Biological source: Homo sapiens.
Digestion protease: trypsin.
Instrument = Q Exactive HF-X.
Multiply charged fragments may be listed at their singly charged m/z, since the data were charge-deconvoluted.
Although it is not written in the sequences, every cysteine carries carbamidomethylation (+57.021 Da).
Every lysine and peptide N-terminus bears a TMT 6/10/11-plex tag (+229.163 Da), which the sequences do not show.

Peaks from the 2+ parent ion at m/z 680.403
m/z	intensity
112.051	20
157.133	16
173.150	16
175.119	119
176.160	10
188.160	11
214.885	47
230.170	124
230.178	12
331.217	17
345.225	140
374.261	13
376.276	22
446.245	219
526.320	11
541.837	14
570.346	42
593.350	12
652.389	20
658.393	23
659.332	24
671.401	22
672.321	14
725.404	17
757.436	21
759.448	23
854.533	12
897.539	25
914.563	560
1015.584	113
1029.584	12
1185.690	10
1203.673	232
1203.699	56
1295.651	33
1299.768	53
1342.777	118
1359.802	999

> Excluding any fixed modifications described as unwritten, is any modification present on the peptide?
None.

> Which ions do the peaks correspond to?
175.119,y1+
345.225,y3+
914.563,y6+
1029.584,y7+
331.217,b1+
446.245,b2+
1015.584,b5+
1185.690,b7+
593.350,b7++
897.539,y6-NH3+
671.401,prec-H2O++
1359.802,prec+
570.346,int(DPK)
230.170,tag ion

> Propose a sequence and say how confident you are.
  TDPKDVAR	probable

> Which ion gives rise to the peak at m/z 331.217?
Peak m/z 331.217 -> b1+: the first residue (T), charge 1+.